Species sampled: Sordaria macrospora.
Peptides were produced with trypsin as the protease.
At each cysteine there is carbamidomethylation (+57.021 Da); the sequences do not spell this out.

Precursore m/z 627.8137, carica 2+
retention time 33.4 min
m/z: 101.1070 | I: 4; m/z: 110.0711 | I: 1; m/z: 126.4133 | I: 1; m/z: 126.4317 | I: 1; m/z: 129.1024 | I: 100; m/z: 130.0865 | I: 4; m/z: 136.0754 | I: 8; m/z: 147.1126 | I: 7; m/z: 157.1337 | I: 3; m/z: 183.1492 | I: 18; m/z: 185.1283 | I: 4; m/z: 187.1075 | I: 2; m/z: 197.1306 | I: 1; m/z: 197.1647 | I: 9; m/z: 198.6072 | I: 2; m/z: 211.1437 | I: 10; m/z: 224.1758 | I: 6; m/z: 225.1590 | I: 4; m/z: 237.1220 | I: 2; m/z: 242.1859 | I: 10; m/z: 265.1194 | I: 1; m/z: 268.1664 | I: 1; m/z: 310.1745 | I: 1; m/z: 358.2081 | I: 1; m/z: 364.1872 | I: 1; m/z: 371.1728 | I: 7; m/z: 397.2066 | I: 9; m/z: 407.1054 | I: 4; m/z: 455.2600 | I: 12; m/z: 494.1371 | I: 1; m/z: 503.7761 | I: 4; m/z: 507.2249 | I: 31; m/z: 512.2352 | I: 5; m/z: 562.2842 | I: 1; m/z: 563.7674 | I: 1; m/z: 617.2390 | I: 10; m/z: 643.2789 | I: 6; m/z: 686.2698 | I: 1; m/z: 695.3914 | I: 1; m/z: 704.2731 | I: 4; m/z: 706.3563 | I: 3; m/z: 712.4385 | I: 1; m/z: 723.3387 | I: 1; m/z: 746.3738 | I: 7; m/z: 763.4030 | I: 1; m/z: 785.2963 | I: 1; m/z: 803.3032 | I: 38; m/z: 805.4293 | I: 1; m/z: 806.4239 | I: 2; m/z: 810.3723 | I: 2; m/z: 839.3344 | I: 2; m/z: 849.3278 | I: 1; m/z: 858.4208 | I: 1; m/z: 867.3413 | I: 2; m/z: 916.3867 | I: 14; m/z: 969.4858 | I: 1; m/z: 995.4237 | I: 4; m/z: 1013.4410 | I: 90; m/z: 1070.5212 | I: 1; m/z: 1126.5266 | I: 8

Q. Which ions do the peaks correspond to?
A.
* 101.11 = a1
* 129.10 = y1-H2O
* 130.09 = y1-NH3
* 136.08 = Y immonium
* 147.11 = y1
* 183.15 = int LP-CO
* 211.14 = int LP
* 224.18 = b2-H2O
* 225.16 = b2-NH3
* 242.19 = b2
* 310.17 = y2
* 371.17 = int PIC
* 397.21 = y3
* 407.11 = int CMD
* 494.14 = int CMDS
* 507.22 = y8++
* 512.24 = y4
* 563.77 = y9++
* 617.24 = int PICMD
* 643.28 = y5
* 704.27 = int PICMDS
* 785.30 = y6-H2O
* 803.30 = y6
* 858.42 = b7
* 916.39 = y7
* 995.42 = y8-H2O
* 1013.44 = y8
* 1126.53 = y9

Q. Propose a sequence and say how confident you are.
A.
1. KLPICMDSYK [almost certain, 99%]

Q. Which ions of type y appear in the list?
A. y1, y2, y3, y4, y5, y6, y7, y8 and y9.

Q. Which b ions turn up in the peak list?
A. b2 and b7.

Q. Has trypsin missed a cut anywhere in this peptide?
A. The peptide has 1, after K1.